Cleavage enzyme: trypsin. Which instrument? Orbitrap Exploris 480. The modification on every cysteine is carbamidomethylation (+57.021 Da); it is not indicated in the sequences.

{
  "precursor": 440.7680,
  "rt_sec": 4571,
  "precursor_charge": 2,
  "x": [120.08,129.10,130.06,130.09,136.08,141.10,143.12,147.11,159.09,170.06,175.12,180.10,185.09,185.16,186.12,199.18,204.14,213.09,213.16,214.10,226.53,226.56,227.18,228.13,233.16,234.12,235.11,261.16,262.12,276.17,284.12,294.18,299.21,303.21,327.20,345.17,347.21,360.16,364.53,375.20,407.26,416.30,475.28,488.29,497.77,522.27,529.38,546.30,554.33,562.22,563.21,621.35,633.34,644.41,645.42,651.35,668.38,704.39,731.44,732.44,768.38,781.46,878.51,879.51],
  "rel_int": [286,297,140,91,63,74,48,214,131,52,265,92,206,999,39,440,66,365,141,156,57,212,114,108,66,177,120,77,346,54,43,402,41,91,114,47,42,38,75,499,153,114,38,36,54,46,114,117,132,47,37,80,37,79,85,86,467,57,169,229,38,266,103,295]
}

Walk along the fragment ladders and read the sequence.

In neutral form, the 2+ precursor at m/z 440.7680 has a mass of 879.521 Da.

We read the y series from the C-terminus, starting from water plus a proton (19.018):
y1 147.11: +128.09 = K
y2 294.18: +147.07 = F
y3 407.26: +113.08 = L/I
y4 554.33: +147.07 = F
y5 668.38: +114.05 = N
y6 781.46: +113.08 = L/I
How far from the last y ion to MH+? 99.07 = V

b ions in order from the N-terminus, measured from a proton (1.007):
b2 213.16: +212.15 = a gap (could be L/I + V, in either order)
b3 327.20: +114.04 = N

The spectrum matches VINFLFK, whose calculated mass is 879.522 Da. The mass differences alone cannot distinguish L from I.

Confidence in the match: almost certain
Identified fragments: y1 at 147.11; y2 at 294.18; y3 at 407.26; y4 at 554.33; y5 at 668.38; y6 at 781.46; b2 at 213.16; b3 at 327.20; y1-H2O at 129.10; y1-NH3 at 130.09; y2-H2O at 276.17; y5-NH3 at 651.35; a2 at 185.16; a3 at 299.21; internal INF at 375.20; internal INFL at 488.29; internal NFLF at 522.27; immonium F at 120.08